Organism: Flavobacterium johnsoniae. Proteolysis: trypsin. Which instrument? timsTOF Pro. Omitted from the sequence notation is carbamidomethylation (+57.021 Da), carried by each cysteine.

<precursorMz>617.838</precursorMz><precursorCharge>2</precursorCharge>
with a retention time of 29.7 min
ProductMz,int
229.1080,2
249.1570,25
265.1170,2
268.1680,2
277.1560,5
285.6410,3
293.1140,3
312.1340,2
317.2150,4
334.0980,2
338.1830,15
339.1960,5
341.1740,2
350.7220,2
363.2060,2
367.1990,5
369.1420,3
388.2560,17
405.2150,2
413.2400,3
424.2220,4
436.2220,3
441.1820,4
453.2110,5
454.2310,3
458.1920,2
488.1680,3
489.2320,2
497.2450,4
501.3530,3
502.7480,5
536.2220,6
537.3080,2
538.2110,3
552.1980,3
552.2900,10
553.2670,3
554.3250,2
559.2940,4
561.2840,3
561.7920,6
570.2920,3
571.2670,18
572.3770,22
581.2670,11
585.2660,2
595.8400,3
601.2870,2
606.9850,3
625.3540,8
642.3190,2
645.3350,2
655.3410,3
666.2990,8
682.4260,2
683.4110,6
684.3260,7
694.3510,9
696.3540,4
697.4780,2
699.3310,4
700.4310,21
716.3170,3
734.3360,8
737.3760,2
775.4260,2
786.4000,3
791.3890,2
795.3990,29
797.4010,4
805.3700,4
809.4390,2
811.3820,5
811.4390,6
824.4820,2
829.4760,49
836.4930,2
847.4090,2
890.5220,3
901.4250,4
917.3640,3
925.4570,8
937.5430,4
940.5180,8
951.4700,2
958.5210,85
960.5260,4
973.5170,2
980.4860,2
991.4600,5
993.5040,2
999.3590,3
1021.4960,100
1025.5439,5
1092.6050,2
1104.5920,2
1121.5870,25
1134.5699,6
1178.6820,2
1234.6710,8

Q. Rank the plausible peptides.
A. IYEEQAIALGK (confident, 99%)

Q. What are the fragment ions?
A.
958.5210 → y(9)
829.4760 → y(8)
249.1570 → a(2)
1121.5870 → y(10)
572.3770 → y(6)
700.4310 → y(7)
388.2560 → y(4)
552.2900 → y(10)-H2O^2
940.5180 → y(9)-H2O
734.3360 → b(6)
1234.6710 → parent
683.4110 → y(7)-NH3
277.1560 → b(2)
317.2150 → y(3)
901.4250 → b(8)-NH3
716.3170 → b(6)-H2O
350.7220 → y(7)^2
847.4090 → b(7)
458.1920 → internal EEQA
Further peaks fit a co-eluting peptide: VIPETLQDYR, charge 2, m/z 617.33; its peaks: y(2) 338.1830, y(3) 453.2110, y(4) 581.2670, y(5) 694.3510, y(6) 795.3990, y(8) 1021.4960